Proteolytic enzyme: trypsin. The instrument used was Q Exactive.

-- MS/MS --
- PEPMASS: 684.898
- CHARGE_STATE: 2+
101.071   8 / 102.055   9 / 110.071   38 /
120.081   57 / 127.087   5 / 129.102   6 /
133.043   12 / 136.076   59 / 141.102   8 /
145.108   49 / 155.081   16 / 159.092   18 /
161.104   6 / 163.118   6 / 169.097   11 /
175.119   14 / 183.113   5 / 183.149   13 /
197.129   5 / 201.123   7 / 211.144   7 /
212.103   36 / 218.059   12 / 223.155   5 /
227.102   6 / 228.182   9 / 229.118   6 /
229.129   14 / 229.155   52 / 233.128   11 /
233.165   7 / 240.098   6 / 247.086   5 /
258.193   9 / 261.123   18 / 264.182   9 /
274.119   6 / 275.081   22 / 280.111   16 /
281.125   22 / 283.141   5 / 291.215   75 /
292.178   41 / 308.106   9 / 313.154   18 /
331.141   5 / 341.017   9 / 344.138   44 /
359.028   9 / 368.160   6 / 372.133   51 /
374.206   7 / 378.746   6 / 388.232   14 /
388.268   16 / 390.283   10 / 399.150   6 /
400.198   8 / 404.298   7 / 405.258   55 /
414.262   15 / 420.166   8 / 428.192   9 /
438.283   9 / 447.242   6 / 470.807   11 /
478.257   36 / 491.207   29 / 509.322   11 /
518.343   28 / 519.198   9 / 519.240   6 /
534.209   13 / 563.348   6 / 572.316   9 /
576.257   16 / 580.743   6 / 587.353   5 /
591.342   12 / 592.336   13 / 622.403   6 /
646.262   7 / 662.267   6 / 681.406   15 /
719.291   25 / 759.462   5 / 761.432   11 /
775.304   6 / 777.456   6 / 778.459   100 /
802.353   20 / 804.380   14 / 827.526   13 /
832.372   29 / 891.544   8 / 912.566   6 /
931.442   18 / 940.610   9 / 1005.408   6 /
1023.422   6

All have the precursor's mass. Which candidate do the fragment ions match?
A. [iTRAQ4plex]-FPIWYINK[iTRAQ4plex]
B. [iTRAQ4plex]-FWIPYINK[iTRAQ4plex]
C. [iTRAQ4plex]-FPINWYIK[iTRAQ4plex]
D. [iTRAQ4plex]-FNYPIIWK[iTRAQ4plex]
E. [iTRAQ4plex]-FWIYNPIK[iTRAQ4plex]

B - [iTRAQ4plex]-FWIPYINK[iTRAQ4plex]. Matching b and y ions: 5 for A, 9 for B, 3 for C, 2 for D and 7 for E.

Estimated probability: 99%
Marked peaks:
  778.459 y5
  291.215 y1
  136.076 Imm-Y
  120.081 Imm-F
  405.258 y2
  145.108 tag ion
  292.178 b1
  478.257 b2
  518.343 y3
  159.092 Imm-W
  681.406 y4
  388.232 y2-17
  591.342 b3
  761.432 y5-17
  264.182 a1
  891.544 y6
  374.206 internal IPY
  563.348 a3